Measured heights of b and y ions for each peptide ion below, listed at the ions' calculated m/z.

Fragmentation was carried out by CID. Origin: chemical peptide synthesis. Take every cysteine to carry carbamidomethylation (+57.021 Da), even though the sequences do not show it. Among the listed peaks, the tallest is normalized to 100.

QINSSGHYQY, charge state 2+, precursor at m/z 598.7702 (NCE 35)
182.0812=20% <y1>
242.1499=5% <b2>
310.1397=3% <y2>
334.1454=1% <y5^2>
356.1928=3% <b3>
362.6723=1% <b7^2>
377.6614=1% <y6^2>
421.1774=2% <y7^2>
443.2249=10% <b4>
444.2039=8% <b8^2>
473.2031=7% <y3>
478.1989=16% <y8^2>
508.2332=100% <b9^2>
530.2569=3% <b5>
534.7409=6% <y9^2>
587.2784=6% <b6>
610.2620=4% <y4>
667.2834=19% <y5>
724.3373=5% <b7>
754.3155=15% <y6>
841.3475=17% <y7>
887.4006=9% <b8>
955.3904=31% <y8>
1015.4592=13% <b9>
1068.4745=2% <y9>

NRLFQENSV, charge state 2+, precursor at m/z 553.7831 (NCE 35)
205.1183=7% <y2>
266.1555=3% <b4^2>
271.1513=10% <b2>
319.1612=4% <y3>
330.1848=1% <b5^2>
384.2354=9% <b3>
448.2038=9% <y4>
451.7276=7% <b7^2>
495.2436=100% <b8^2>
496.7616=4% <y8^2>
531.3038=38% <b4>
576.2624=14% <y5>
659.3624=22% <b5>
723.3308=5% <y6>
788.4050=12% <b6>
836.4149=11% <y7>
902.4479=15% <b7>
989.4799=4% <b8>
992.5160=1% <y8>

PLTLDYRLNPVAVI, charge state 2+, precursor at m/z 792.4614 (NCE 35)
231.1703=1% <y2>
302.2074=1% <y3>
312.1918=1% <b3>
401.2758=1% <y4>
425.2758=1% <b4>
430.2372=1% <b7^2>
486.7793=1% <b8^2>
498.3286=6% <y5>
522.8137=1% <y9^2>
540.3028=5% <b5>
543.8007=2% <b9^2>
592.3271=6% <b10^2>
612.3715=3% <y6>
641.8613=23% <b11^2>
677.3799=93% <b12^2>
687.3930=1% <y12^2>
703.3661=2% <b6>
725.4556=1% <y7>
726.9141=100% <b13^2>
859.4672=3% <b7>
881.5567=1% <y8>
972.5513=4% <b8>
1044.6200=4% <y9>
1086.5942=20% <b9>
1159.6470=2% <y10>
1183.6470=1% <b10>
1272.7311=1% <y11>
1282.7155=2% <b11>
1353.7526=4% <b12>
1373.7787=1% <y12>
1452.8209=1% <b13>

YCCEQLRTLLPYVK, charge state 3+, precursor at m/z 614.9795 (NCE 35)
205.1259=1% <y3^2>
246.1812=1% <y2>
310.1943=1% <y5^2>
324.1013=9% <b2>
366.7364=1% <y6^2>
409.2445=1% <y3>
417.2602=1% <y7^2>
484.1319=2% <b3>
495.3108=5% <y8^2>
505.7128=1% <b7^2>
506.2973=8% <y4>
551.8528=3% <y9^2>
556.2366=1% <b8^2>
619.3813=1% <y5>
669.3207=1% <b10^2>
680.4034=10% <y11^2>
717.8470=1% <b11^2>
732.4655=1% <y6>
741.2331=1% <b5>
760.4187=100% <y12^2>
799.3787=1% <b12^2>
833.5131=3% <y7>
840.4340=21% <y13^2>
848.9129=1% <b13^2>
854.3171=1% <b6>
989.6143=1% <y8>
1010.4183=1% <b7>
1102.6982=1% <y9>
1111.4659=1% <b8>
1224.5500=1% <b9>
1337.6340=1% <b10>
1434.6868=1% <b11>

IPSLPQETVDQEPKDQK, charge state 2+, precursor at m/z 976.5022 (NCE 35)
275.1714=4% <y2>
298.1761=7% <b3>
390.1983=11% <y3>
411.2602=10% <b4>
494.2407=1% <y8^2>
508.3130=1% <b5>
518.2933=3% <y4>
594.2988=1% <y10^2>
615.3461=88% <y5>
636.3715=3% <b6>
658.8201=1% <y11^2>
722.8494=3% <y12^2>
744.3887=15% <y6>
765.4141=12% <b7>
771.3757=100% <y13^2>
827.9178=36% <y14^2>
839.4202=27% <b15^2>
866.4618=4% <b8>
871.4338=52% <y15^2>
872.4472=56% <y7>
903.4494=18% <b16^2>
919.9601=62% <y16^2>
965.5302=8% <b9>
987.4742=21% <y8>
1080.5571=80% <b10>
1086.5426=14% <y9>
1187.5902=29% <y10>
1208.6157=9% <b11>
1316.6328=14% <y11>
1337.6583=38% <b12>
1434.7111=1% <b13>
1444.6914=3% <y12>
1541.7441=94% <y13>
1562.8060=7% <b14>
1654.8282=2% <y14>
1677.8330=51% <b15>
1741.8602=7% <y15>
1805.8916=1% <b16>